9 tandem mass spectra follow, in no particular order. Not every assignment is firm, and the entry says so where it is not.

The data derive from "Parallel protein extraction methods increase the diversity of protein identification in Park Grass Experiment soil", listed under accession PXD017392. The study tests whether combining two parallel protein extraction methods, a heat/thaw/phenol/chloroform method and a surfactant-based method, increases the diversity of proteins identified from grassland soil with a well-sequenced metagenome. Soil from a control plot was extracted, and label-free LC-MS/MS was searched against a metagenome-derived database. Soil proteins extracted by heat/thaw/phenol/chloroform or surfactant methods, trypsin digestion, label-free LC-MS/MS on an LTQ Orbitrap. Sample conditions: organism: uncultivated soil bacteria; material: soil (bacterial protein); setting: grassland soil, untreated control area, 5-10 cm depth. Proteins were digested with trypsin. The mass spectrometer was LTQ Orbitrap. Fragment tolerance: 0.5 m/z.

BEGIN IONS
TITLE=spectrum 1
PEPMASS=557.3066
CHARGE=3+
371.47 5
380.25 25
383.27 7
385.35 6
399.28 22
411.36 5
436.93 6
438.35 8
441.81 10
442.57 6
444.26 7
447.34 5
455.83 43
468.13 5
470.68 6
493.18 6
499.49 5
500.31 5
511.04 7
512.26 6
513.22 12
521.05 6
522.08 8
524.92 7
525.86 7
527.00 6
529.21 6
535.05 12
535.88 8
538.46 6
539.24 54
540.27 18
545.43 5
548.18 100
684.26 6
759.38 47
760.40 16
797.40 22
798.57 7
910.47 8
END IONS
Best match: ARAAAENIIPNTTGAAK isolated at M+1, 0.90
Formula: C70H121N23O24
Explained peaks:
| m/z | ion |
|---|---|
| 548.18 | y6+ |
| 759.38 | y8+ |
| 380.25 | y8++ |
| 436.93 | y9++ |
| 493.18 | y10++ |
| 684.26 | b7+ |
| 797.40 | b8+ |
| 399.28 | b8++ |
| 910.47 | b9+ |
| 455.83 | b9++ |
| 760.40 | y8+ isotope |
| 798.57 | b8+ isotope |

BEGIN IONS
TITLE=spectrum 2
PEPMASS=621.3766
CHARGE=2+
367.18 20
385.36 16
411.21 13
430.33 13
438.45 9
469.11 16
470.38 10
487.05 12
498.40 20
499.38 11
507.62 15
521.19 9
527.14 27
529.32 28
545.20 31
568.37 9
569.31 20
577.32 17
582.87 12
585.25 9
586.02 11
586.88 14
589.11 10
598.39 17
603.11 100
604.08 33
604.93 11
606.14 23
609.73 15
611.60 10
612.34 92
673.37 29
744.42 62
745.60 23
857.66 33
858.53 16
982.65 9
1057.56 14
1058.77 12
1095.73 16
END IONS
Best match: ALSLLAQN(deam)GLIK, 0.98
Formula: C56H100N14O17
Explained peaks:
| m/z | ion |
|---|---|
| 430.33 | y4+ |
| 545.20 | y5+ |
| 673.37 | y6+ |
| 744.42 | y7+ |
| 857.66 | y8+ |
| 1057.56 | y10+ |
| 529.32 | y10++ |
| 586.02 | y11++ |
| 385.36 | b4+ |
| 498.40 | b5+ |
| 569.31 | b6+ |
| 982.65 | b10+ |
| 1095.73 | b11+ |
| 367.18 | b4-H2O+ |
| 470.38 | a5+ |
| 612.34 | prec-H2O++ |
| 745.60 | y7+ isotope |
| 858.53 | y8+ isotope |

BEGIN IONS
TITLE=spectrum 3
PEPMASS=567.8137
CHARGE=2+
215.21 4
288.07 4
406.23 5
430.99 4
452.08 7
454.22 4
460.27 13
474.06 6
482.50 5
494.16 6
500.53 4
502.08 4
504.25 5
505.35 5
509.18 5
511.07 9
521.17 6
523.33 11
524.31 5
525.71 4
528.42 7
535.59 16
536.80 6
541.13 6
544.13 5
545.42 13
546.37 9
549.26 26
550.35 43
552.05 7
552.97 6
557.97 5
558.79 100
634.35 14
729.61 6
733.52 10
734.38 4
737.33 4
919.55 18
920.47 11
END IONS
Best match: ITWVVESATK isolated at M+1, 0.99
Formula: C52H84N12O16
Explained peaks:
| m/z | ion |
|---|---|
| 406.23 | y4+ |
| 535.59 | y5+ |
| 634.35 | y6+ |
| 733.52 | y7+ |
| 919.55 | y8+ |
| 460.27 | y8++ |
| 511.07 | y9++ |
| 215.21 | b2+ |
| 500.53 | b4+ |
| 482.50 | b4-H2O+ |
| 558.79 | prec-H2O++ |
| 734.38 | y7+ isotope |
| 920.47 | y8+ isotope |

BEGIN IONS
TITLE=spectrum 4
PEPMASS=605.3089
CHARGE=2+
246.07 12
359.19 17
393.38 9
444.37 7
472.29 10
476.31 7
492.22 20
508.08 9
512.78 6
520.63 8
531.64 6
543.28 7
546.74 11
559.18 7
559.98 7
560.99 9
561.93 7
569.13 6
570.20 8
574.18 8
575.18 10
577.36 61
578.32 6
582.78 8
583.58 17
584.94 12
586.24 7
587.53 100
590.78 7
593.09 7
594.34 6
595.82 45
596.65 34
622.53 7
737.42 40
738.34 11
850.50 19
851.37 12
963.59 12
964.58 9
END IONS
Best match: MNLIDQTFAR isolated at M+1, 0.99
Formula: C52H85N15O16S
Explained peaks:
| m/z | ion |
|---|---|
| 393.38 | y3+ |
| 622.53 | y5+ |
| 737.42 | y6+ |
| 850.50 | y7+ |
| 359.19 | b3+ |
| 472.29 | b4+ |
| 587.53 | b5+ |
| 476.31 | y4-H2O+ |
| 570.20 | b5-NH3+ |
| 444.37 | a4+ |
| 246.07 | b2+ or y2+ |
| 963.59 | y8+ or b8+ |
| 595.82 | prec-H2O++ |
| 738.34 | y6+ isotope |
| 851.37 | y7+ isotope |

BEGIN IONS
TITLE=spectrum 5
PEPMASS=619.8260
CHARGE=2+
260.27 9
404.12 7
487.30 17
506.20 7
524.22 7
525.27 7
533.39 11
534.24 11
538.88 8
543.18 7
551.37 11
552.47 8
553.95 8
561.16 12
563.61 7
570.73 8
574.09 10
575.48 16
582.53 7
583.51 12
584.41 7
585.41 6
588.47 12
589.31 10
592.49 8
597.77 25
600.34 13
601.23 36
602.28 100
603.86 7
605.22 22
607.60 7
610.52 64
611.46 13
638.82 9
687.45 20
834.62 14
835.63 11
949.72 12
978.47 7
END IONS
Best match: SGGSDFSINILK isolated at M+1, 0.99
Formula: C54H88N14O19
Explained peaks:
| m/z | ion |
|---|---|
| 260.27 | y2+ |
| 487.30 | y4+ |
| 600.34 | y5+ |
| 687.45 | y6+ |
| 834.62 | y7+ |
| 949.72 | y8+ |
| 404.12 | b5+ |
| 551.37 | b6+ |
| 978.47 | b10+ |
| 582.53 | y5-H2O+ |
| 583.51 | y5-NH3+ |
| 533.39 | b6-H2O+ |
| 610.52 | prec-H2O++ |

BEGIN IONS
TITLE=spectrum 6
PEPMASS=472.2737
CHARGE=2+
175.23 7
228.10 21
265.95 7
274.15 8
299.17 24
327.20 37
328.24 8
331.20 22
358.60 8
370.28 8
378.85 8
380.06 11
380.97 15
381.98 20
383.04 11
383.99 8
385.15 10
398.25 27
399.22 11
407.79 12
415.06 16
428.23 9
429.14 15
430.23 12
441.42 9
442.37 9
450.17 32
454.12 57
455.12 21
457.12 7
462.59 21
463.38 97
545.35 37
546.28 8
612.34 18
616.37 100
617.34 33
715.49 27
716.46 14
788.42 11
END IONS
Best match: GGLVADVGVR isolated at M+1, 0.99
Formula: C40H71N13O13
Explained peaks:
| m/z | ion |
|---|---|
| 175.23 | y1+ |
| 274.15 | y2+ |
| 331.20 | y3+ |
| 430.23 | y4+ |
| 545.35 | y5+ |
| 616.37 | y6+ |
| 715.49 | y7+ |
| 228.10 | b3+ |
| 327.20 | b4+ |
| 398.25 | b5+ |
| 612.34 | b7+ |
| 299.17 | a4+ |
| 370.28 | a5+ |
| 546.28 | y5+ isotope |
| 617.34 | y6+ isotope |
| 716.46 | y7+ isotope |

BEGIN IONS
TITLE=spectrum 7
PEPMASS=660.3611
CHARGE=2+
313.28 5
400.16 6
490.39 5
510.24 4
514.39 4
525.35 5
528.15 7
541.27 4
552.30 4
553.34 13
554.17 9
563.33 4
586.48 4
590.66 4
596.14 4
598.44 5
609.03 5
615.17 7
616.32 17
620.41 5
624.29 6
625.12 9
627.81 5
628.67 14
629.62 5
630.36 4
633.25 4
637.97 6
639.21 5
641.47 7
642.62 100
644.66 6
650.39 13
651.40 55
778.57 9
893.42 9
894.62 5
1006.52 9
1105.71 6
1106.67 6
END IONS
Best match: NVVLDKSYGAPR isolated at M+1, 0.65; alternatively NVVIDKSYGAPR isolated at M+1, 0.35
I/L variants: identical fragment masses.
Explained peaks for the first candidate:
| m/z | ion |
|---|---|
| 400.16 | y4+ |
| 563.33 | y5+ |
| 650.39 | y6+ |
| 778.57 | y7+ |
| 893.42 | y8+ |
| 1006.52 | y9+ |
| 1105.71 | y10+ |
| 553.34 | y10++ |
| 313.28 | b3+ |
| 541.27 | b5+ |
| 633.25 | y6-NH3+ |
| 641.47 | a6+ |
| 894.62 | y8+ isotope |

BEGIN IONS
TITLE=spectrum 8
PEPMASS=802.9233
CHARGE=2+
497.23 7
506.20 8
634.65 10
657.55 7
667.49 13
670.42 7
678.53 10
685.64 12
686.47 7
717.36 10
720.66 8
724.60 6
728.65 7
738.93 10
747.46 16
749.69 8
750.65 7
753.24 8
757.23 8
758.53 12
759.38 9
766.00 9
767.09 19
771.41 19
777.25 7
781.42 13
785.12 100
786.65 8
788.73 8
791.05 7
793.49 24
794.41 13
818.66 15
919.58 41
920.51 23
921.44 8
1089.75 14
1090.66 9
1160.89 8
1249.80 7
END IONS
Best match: VAGTDAGITALQMDIK isolated at M+1, 0.90
Formula: C68H118N18O24S
Explained peaks:
| m/z | ion |
|---|---|
| 506.20 | y4+ |
| 634.65 | y5+ |
| 747.46 | y6+ |
| 818.66 | y7+ |
| 919.58 | y8+ |
| 1089.75 | y10+ |
| 1160.89 | y11+ |
| 753.24 | y15++ |
| 685.64 | b8+ |
| 786.65 | b9+ |
| 497.23 | b6-H2O+ |
| 667.49 | b8-H2O+ |
| 657.55 | a8+ |
| 758.53 | a9+ |
| 793.49 | prec-H2O++ |
| 686.47 | b8+ isotope |
| 920.51 | y8+ isotope |
| 1090.66 | y10+ isotope |

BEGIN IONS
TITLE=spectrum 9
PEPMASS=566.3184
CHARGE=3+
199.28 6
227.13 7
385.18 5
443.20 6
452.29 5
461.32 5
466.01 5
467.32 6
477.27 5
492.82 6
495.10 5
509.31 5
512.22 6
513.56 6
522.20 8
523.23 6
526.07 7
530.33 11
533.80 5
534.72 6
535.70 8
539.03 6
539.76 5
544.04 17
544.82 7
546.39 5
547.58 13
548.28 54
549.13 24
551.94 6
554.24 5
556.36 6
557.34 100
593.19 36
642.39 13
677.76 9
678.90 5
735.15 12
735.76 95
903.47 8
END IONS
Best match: LLDAVASAGGVRQPVDK isolated at M+1, 0.90
Formula: C73H126N22O24
Explained peaks:
| m/z | ion |
|---|---|
| 557.34 | y11++ |
| 593.19 | y12++ |
| 677.76 | y14++ |
| 735.76 | y15++ |
| 227.13 | b2+ |
| 512.22 | b5+ |
| 548.28 | y11-H2O++ |
| 199.28 | a2+ |
| 642.39 | y13++ or a7+ |